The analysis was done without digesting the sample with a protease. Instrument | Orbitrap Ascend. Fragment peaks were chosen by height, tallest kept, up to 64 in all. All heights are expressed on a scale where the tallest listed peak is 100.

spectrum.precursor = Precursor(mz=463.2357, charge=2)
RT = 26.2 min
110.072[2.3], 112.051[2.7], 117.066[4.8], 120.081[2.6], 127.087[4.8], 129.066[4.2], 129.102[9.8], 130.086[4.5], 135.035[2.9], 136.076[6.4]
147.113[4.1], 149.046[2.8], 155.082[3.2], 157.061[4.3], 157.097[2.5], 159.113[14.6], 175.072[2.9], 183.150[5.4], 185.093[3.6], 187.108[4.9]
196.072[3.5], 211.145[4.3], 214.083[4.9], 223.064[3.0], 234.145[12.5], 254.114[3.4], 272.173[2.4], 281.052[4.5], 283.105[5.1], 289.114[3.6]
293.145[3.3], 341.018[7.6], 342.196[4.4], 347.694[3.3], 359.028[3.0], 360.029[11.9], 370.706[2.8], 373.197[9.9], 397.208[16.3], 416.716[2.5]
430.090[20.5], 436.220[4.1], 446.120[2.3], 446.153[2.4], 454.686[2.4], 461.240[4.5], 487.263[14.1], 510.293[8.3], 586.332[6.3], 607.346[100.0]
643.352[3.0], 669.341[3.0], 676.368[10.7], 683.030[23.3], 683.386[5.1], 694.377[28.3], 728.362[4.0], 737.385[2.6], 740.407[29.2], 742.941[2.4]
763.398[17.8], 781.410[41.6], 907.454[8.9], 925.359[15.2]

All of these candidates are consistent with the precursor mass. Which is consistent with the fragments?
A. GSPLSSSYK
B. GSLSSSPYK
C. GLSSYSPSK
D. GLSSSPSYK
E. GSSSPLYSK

GSSSPLYSK, listed as E. Matched b and y ions stand at 3 for A, 2 for B, 2 for C, 2 for D and 8 for E.

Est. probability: 99%
Fragment ions:
* 607.346 = y5
* 781.410 = y7
* 694.377 = y6
* 763.398 = y7-18
* 397.208 = y3
* 234.145 = y2
* 676.368 = y6-18
* 129.102 = y1-18
* 510.293 = y4
* 136.076 = Imm-Y
* 183.150 = internal PL-28
* 214.083 = b3-18
* 117.066 = a2
* 461.240 = internal SPLY
* 130.086 = y1-17
* 157.061 = internal SS-18
* 211.145 = internal PL
* 147.113 = y1
* 185.093 = internal SP
* 347.694 = y6^2
* 175.072 = internal SS
* 157.097 = internal SP-28